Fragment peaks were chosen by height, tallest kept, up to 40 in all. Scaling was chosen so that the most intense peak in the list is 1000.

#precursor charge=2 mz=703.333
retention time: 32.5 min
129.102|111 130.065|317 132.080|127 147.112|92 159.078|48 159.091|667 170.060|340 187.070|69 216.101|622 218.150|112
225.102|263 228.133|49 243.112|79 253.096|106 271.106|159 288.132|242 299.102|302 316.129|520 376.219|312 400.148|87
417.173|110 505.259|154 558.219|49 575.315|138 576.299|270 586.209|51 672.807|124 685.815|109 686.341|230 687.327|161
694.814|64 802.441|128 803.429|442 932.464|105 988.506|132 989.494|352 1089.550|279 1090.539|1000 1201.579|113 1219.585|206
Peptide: WETGEVQAQ[+0.9840]SAAK
Conf.: 0.98
Not ruled out: n/a
Backbone bonds with an ion: 10 of 12 | Residues whose order the peaks leave open: V6-Q7, S10-A11
Ion assignments: [(129.102, "y1-H2O"), (147.112, "y1"), (159.078, "internal TG"), (159.091, "immonium W"), (187.070, "internal GE"), (218.150, "y2"), (228.133, "internal VQ"), (288.132, "a2"), (316.129, "b2"), (376.219, "y4"), (417.173, "b3"), (505.259, "y5"), (576.299, "y6"), (686.341, "y7-H2O"), (687.327, "y7-NH3"), (694.814, "precursor-NH3 2+"), (803.429, "y8"), (932.464, "y9"), (989.494, "y10"), (1090.539, "y11"), (1201.579, "y12-H2O"), (1219.585, "y12")]

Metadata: The sample was sourced from Homo sapiens. Digestion enzyme: trypsin. Tandem mass spectra were obtained by HCD.